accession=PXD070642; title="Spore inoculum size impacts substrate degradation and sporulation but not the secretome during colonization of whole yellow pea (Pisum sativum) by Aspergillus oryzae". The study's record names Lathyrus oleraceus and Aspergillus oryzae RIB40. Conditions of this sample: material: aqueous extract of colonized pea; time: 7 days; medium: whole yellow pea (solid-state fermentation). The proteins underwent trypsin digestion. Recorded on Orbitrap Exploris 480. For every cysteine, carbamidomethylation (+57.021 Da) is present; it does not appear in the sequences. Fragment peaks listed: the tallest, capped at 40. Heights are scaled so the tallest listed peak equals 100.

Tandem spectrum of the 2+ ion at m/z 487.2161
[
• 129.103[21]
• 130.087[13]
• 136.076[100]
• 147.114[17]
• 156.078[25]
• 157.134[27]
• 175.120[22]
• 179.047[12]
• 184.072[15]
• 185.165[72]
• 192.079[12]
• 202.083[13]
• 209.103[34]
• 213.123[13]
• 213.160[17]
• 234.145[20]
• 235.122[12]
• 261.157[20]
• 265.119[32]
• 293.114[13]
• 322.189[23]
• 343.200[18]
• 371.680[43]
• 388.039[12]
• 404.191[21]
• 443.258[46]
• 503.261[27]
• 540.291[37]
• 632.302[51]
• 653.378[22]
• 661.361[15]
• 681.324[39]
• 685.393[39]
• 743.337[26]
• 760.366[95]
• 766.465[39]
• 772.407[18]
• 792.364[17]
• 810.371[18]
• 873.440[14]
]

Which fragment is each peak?
147.114 (y1 +K); 234.145 (y2 +S); 681.324 (y6); 810.371 (y7 +E); 293.114 (b2 +YE); 129.103 (y1-H2O); 130.087 (y1-NH3); 792.364 (y7-H2O); 265.119 (a2); 136.076 (Y immonium)

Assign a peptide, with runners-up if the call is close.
{"YEGNFESK": "probable"}

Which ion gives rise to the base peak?
m/z: 136.076 | Ion: Y immonium | Description: the immonium ion of tyrosine

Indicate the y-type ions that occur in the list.
y1, y2, y6 and y7.

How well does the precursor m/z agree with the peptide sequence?
The theoretical m/z is 487.2167, which gives an error of -1.3 ppm.

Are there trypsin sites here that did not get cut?
The peptide contains none.